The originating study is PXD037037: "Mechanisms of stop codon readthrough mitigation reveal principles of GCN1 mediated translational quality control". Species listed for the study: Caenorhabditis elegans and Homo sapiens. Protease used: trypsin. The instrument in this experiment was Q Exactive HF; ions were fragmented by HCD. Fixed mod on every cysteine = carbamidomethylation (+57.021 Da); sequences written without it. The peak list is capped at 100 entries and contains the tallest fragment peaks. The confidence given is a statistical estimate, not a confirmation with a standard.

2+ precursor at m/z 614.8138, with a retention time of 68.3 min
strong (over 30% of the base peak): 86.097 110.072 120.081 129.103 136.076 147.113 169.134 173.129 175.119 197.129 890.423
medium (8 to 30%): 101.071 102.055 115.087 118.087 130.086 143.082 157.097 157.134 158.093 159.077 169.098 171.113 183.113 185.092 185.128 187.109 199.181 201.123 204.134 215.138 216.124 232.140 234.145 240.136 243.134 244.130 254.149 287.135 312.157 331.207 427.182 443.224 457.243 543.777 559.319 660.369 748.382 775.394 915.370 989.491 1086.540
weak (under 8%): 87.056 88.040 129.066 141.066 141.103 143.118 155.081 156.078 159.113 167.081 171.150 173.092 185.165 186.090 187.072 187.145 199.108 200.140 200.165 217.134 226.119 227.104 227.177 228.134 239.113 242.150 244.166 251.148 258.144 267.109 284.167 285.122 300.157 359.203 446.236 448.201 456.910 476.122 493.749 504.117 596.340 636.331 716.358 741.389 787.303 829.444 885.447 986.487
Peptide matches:
1. AAPVDDTIDVGR (prob. 0.99)
Elemental formula: C51H85N15O20
Mass error: +2.9 ppm
Share of listed intensity explained: 28%
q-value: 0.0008
Protein: Methionine--tRNA ligase, cytoplasmic (mars-1, Q20970)
Taxon: Caenorhabditis elegans
Termini: one end was not made by the enzyme
Order not shown by the fragments: none
Annotated peaks: {"86.10": "immonium L/I", "890.42": "y(8)", "175.12": "y(1)", "543.78": "y(10)(2+)", "989.49": "y(9)", "331.21": "y(3)", "660.37": "y(6)", "775.39": "y(7)", "115.09": "a(2)", "312.16": "internal PVD", "232.14": "y(2)", "240.14": "b(3)", "143.08": "b(2)", "1086.54": "y(10)", "427.18": "internal PVDD", "158.09": "y(1)-17", "559.32": "y(5)", "88.04": "immonium D", "446.24": "y(4)"}